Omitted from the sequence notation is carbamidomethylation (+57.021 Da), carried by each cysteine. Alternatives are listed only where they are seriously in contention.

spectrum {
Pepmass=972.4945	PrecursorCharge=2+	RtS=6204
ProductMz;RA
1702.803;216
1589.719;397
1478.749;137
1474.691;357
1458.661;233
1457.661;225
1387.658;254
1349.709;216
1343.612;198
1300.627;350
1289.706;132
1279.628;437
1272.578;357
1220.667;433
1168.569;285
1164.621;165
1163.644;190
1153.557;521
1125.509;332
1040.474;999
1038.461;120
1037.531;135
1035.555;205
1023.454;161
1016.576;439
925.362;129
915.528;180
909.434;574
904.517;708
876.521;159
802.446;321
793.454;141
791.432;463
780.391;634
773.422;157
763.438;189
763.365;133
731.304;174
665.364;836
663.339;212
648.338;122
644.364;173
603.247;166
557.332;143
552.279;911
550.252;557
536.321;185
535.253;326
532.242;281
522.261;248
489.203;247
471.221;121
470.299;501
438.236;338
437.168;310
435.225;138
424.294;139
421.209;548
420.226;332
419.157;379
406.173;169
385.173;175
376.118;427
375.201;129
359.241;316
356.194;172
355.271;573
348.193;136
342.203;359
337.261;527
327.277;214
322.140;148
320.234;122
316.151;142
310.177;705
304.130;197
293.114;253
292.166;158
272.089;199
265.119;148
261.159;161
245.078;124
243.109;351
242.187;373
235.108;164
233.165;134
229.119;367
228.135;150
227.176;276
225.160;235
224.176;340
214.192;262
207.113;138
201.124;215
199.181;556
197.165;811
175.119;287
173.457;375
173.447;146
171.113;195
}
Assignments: 199.181 [internal-LI-CO], 201.124 [internal-ID-CO], 207.113 [internal-SF-CO], 214.192 [a2], 224.176 [b2-H2O], 225.160 [b2-NH3], 227.176 [internal-LI], 228.135 [internal-LN], 229.119 [internal-ID], 233.165 [internal-FI-CO], 235.108 [internal-SF], 242.187 [b2], 243.109 [internal-NQ], 245.078 [internal-ED], 261.159 [internal-FI], 292.166 [y2-H2O], 304.130 [internal-SSF-H2O], 310.177 [y2], 316.151 [internal-IDS], 322.140 [internal-SSF], 327.277 [a3], 337.261 [b3-H2O], 342.203 [internal-LID], 348.193 [internal-SFI], 355.271 [b3], 356.194 [internal-LNQ], 376.118 [internal-MED], 406.173 [internal-NQY], 420.226 [y3-H2O], 421.209 [y3-NH3], 435.225 [internal-SSFI], 437.168 [internal-DSSF], 438.236 [y3], 470.299 [b4], 471.221 [internal-DLNQ], 489.203 [internal-IMED], 535.253 [y4-NH3], 552.279 [y4], 557.332 [b5], 644.364 [b6], 648.338 [y5-NH3], 665.364 [y5], 763.365 [y6-NH3], 763.438 [a7], 773.422 [b7-H2O], 780.391 [y6], 791.432 [b7], 876.521 [a8], 904.517 [b8], 909.434 [y7], 1023.454 [y8-NH3], 1035.555 [b9], 1040.474 [y8], 1153.557 [y9], 1279.628 [b11], 1300.627 [y10], 1387.658 [y11], 1457.661 [y12-NH3], 1458.661 [y12-NH3 isotope], 1474.691 [y12], 1589.719 [y13], 1702.803 [y14]
Shortlist: {"KLIDSSFIMEDLNQYK": "99%"}
Molecular formula: C87H138N20O28S
Theoretical neutral mass: 1942.9710 Da
Backbone bonds with an ion: 13 of 15
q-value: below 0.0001
Precursor neutral mass: 1942.974 Da
Further peaks fit a co-eluting peptide: TAYEEEGFTITNLDLAR (2+), giving 175.119 [y1], 359.241 [y3], 802.446 [y7], 915.528 [y8], 1016.576 [y9], 1163.644 [y10], 1220.667 [y11], 1349.709 [y12], 1478.749 [y13]

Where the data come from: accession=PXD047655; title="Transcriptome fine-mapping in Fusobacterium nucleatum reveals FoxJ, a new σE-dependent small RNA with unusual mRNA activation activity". Sample origin: Fusobacterium nucleatum subsp. nucleatum ATCC 23726. Recorded for this sample: strain: ATCC 23726; material: cells; genome: NZ_CP028109.1. Proteins were subjected to digestion with trypsin. Spectra were acquired by HCD fragmentation; the instrument was Orbitrap Fusion.